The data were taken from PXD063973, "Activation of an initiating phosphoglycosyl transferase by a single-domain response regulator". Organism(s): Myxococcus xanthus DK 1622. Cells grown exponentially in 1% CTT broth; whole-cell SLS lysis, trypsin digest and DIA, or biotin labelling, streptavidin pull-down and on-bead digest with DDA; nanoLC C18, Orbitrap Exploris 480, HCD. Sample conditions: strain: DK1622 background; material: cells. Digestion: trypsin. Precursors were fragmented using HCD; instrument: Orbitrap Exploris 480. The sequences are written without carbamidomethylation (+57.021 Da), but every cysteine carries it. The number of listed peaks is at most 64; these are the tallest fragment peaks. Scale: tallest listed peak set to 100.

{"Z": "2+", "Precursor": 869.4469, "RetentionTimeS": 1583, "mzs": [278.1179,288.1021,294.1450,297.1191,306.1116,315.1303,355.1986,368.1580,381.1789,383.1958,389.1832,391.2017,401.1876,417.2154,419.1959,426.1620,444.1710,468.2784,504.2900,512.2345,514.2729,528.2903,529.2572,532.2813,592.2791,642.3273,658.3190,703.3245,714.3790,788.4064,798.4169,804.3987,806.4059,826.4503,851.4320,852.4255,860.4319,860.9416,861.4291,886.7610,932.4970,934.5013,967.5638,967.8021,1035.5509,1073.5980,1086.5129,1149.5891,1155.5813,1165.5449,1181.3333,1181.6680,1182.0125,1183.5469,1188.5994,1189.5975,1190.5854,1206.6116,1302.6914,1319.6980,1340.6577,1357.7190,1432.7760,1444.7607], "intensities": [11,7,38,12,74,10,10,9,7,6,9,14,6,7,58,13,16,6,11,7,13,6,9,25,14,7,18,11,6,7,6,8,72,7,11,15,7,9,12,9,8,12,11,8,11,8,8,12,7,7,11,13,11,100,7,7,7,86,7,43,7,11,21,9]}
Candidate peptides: {"M[Oxidation]SALLGNTKPGASLSFQ": 0.99}
Modifications: oxidation on M1 | Elemental formula: C75H124N20O25S | Calculated mass: 1736.8767 Da | Precursor error: +1.5 ppm | Bonds covered: 9 of 16 | From protein: Uncharacterized protein (MXAN_2454, Q1D9J9) | Organism: Myxococcus xanthus | Order taken from the database: M1-A3, P10-L14, F16-Q17
Fragment ions:
1206.6116 → y12
306.1116 → b3
806.4059 → y8
419.1959 → b4
1319.6980 → y13
294.1450 → y2
532.2813 → b5
1432.7760 → y14
391.2017 → a4
514.2729 → b5-H2O
934.5013 → y9
1149.5891 → y11
1035.5509 → y10
1357.7190 → b14
278.1179 → a3
504.2900 → a5
355.1986 → b4-CH4SO
860.9416 → prec-NH3(2+)
1444.7607 → b15
804.3987 → b8
932.4970 → b9
1189.5975 → y12-NH3
860.4319 → prec-H2O(2+)
381.1789 → y3
1188.5994 → y12-H2O
788.4064 → y8-H2O
288.1021 → b3-H2O
401.1876 → b4-H2O